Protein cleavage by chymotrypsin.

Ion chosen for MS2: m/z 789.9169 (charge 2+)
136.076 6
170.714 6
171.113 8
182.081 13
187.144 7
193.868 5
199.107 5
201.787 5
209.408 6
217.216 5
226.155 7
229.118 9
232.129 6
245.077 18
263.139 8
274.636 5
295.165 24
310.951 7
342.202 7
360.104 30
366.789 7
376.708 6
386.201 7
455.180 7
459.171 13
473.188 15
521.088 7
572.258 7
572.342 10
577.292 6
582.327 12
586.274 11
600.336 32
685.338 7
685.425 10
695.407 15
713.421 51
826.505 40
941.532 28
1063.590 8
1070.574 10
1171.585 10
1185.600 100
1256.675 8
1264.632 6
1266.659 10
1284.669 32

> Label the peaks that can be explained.
y1 +Y	182.081
y2 +I	295.165
b3 +KQE	386.201
b5 +TI	600.336
b6 +L	713.421
b7 +L	826.505
b8 +D	941.532
b9 +E	1070.574
b10 +D	1185.600
b11 +V	1284.669
b5-H2O	582.327
b6-H2O	695.407
b11-H2O	1266.659
a5	572.342
a6	685.425
a11	1256.675
int. LD	229.118
int. DE	245.077
int. LLD	342.202
int. DED	360.104
int. DEDV	459.171
int. LDED	473.188
Y immonium	136.076

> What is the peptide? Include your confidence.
{"KQETILLDEDVIY": "99%"}

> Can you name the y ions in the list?
y1 and y2.